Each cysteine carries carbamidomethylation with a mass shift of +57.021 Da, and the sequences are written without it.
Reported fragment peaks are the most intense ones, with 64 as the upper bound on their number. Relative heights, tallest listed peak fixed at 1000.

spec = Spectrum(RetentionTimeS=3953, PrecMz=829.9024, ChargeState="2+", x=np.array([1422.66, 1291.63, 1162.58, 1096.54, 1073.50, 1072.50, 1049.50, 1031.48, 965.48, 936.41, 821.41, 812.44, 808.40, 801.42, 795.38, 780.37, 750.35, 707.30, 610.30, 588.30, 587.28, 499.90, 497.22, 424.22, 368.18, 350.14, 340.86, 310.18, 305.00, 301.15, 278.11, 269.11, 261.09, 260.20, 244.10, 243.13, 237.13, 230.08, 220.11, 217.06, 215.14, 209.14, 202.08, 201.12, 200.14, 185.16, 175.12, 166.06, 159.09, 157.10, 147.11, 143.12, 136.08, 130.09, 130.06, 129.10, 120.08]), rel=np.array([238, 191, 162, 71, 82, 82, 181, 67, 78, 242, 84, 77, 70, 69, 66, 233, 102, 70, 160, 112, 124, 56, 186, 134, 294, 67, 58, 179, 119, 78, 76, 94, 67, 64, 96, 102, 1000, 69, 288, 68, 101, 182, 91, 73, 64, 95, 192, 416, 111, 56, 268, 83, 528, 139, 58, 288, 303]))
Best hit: VHMELLGEYYNYK
ID confidence: secure, 99%
Mods: none
Chemical formula: C77H111N17O22S
Explained intensity: 62%
Bonds covered: 11 of 12
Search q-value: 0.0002
Stretches of unproven order: G7-E8
Peak identities: 237.13 is b2, 136.08 is immonium Y, 368.18 is b3, 129.10 is y1-H2O, 147.11 is y1, 936.41 is y7, 1422.66 is y11, 780.37 is y12++, 1291.63 is y10, 497.22 is b4, 209.14 is a2, 1049.50 is y8, 310.18 is y2, 1162.58 is y9, 610.30 is b5, 130.09 is y1-NH3, 424.22 is y3, 587.28 is y4, 750.35 is y5, 243.13 is internal EL, 215.14 is internal EL-CO, 269.11 is internal HM, 1073.50 is b9 13C, 1072.50 is b9, 278.11 is internal YN, 1031.48 is y8-H2O

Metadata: The peptides come from proteins digested with trypsin. Mass spectrometer Q Exactive HF-X, fragmentation HCD.